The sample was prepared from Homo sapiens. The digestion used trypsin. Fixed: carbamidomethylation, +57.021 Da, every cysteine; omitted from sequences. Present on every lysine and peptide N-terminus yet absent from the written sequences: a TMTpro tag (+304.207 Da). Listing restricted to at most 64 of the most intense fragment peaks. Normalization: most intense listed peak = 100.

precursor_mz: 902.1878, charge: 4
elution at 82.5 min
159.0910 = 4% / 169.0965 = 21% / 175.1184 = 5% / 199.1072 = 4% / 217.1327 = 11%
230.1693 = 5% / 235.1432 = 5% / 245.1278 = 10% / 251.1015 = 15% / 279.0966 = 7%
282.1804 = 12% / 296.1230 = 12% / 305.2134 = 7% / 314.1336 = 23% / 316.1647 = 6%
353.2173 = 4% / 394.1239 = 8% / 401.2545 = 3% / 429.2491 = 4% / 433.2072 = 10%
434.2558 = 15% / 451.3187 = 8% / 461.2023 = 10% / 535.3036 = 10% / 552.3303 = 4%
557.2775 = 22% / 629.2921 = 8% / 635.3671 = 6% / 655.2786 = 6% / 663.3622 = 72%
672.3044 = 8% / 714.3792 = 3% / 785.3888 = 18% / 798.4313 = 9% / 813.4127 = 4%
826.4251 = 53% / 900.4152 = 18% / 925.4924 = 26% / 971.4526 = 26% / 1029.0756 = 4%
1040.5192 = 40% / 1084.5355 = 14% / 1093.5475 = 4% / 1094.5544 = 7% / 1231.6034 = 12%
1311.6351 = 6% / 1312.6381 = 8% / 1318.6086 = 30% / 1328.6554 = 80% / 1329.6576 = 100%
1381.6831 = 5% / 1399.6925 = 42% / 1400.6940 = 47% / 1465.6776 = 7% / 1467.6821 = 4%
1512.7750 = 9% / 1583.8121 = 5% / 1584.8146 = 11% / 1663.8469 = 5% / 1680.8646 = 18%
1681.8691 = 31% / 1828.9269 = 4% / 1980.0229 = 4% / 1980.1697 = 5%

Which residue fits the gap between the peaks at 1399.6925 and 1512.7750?
gap=113.0825; residue=leucine or isoleucine (L/I); residue mass=113.0841

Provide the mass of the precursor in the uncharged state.
3604.722 Da, calculated as (m/z − 1.00728) × 4.

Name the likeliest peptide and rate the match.
ETQYVDYDFPTDFPAIAPFLADIDTSHGR
Probability correct: 0.99

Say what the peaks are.
  169.0965 int. PA
  175.1184 y1
  199.1072 int. PT
  217.1327 int. FP-CO
  245.1278 int. FP
  251.1015 int. DY-CO
  279.0966 int. DY
  282.1804 int. PAI
  296.1230 int. PTD-H2O
  305.2134 whole tag
  314.1336 int. PTD
  316.1647 int. FPA
  353.2173 int. PAIA
  394.1239 int. DYD
  429.2491 int. FPAI
  434.2558 b1
  461.2023 int. DFPT
  535.3036 b2
  557.2775 y5
  629.2921 int. PTDFPA
  635.3671 a3
  655.2786 y6-NH3
  663.3622 b3
  672.3044 y6
  785.3888 y7
  798.4313 a4
  826.4251 b4
  900.4152 y8
  925.4924 b5
  971.4526 y9
  1040.5192 b6
  1084.5355 y10
  1231.6034 y11
  1311.6351 y12-NH3
  1312.6381 y12-NH3 13C
  1318.6086 b8
  1328.6554 y12
  1329.6576 y12 13C
  1381.6831 y13-H2O
  1399.6925 y13
  1400.6940 y13 13C
  1465.6776 b9
  1512.7750 y14
  1583.8121 y15
  1663.8469 y16-NH3
  1680.8646 y16
  1681.8691 y16 13C

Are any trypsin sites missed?
None.

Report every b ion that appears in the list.
b1, b2, b3, b4, b5, b6, b8 and b9.

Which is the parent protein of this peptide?
Nidogen-2 (NID2, Q14112), residues 91 to 119.